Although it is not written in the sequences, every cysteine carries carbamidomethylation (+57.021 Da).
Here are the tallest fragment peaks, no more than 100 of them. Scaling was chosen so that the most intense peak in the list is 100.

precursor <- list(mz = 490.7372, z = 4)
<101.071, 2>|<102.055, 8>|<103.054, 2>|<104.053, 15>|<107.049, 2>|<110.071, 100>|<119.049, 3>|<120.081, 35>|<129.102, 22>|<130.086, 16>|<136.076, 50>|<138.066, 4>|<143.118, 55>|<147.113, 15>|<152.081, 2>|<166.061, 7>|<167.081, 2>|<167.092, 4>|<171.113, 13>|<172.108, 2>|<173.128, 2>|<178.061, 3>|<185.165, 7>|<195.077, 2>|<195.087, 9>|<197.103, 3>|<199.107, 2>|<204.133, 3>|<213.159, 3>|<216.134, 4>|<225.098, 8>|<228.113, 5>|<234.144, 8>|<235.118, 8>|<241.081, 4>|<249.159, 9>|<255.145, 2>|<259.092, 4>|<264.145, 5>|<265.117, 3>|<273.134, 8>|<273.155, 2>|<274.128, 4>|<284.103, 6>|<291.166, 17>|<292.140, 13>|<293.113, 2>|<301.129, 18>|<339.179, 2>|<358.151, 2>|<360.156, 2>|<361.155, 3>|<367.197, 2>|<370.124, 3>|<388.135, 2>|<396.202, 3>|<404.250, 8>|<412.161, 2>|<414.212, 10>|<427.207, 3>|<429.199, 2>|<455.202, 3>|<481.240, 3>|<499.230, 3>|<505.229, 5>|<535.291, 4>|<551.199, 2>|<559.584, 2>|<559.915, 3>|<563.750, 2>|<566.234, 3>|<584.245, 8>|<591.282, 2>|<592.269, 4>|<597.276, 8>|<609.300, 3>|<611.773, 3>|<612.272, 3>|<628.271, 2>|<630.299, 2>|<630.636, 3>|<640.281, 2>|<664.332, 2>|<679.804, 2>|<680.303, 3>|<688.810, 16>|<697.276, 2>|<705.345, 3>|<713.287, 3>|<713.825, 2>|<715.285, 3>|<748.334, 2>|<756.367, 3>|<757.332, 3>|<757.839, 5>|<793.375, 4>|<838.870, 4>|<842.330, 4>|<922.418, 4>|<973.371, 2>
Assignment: AVIYHPGHYEEEMIGSK, confident
PTMs: none | Elemental formula: C88H130N22O27S | Mass error: +0.0 ppm | Cleavages seen: 15 of 16 | Precursor neutral mass: 1958.920 Da | Residues the ladder does not order: H8-Y9
Peak assignments: imm. E = 102.055, imm. M = 104.053, imm. H = 110.071, y1-H2O = 129.102, y1-NH3 = 130.086, imm. Y = 136.076, a2 = 143.118, y1 = 147.113, internal-GH-CO = 167.092, b2 = 171.113, internal-VI-CO = 185.165, internal-GH = 195.087, internal-VI = 213.159, y2-H2O = 216.134, y2 = 234.144, internal-HP = 235.118, internal-EE-H2O = 241.081, internal-EE = 259.092, internal-YE-CO = 265.117, internal-YH-CO = 273.134, y3-H2O = 273.155, y3 = 291.166, internal-HPG = 292.140, internal-YE = 293.113, internal-YH = 301.129, internal-GHY = 358.151, internal-EEE-H2O = 370.124, internal-EEE = 388.135, y4 = 404.250, internal-IYH = 414.212, internal-HPGH = 429.199, internal-YHPG = 455.202, y13(3+) = 505.229, y5 = 535.291, internal-YEEE = 551.199, y14(3+) = 559.584, y14(3+) isotope = 559.915, internal-PGHYE = 584.245, y15(3+) = 597.276, y10(2+) = 611.773, y10(2+) isotope = 612.272, y16(3+) = 630.299, y16(3+) isotope = 630.636, y11(2+) = 640.281, y6 = 664.332, y12-H2O(2+) = 679.804, y12-NH3(2+) = 680.303, y12(2+) = 688.810, internal-PGHYEE = 713.287, y13-H2O(2+) = 748.334, y13(2+) = 757.332, y13(2+) isotope = 757.839, y7 = 793.375, y14(2+) = 838.870, y8 = 922.418

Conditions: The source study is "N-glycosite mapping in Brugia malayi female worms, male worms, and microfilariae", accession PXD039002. The analysed material came from Brugia malayi. Sample details: material: whole worms; time: adult male; treatment: PNGase F deglycosylation in 18O water; extract: total tryptic peptides (no enrichment). Proteolytic enzyme: trypsin. Instrument for these spectra: Q Exactive.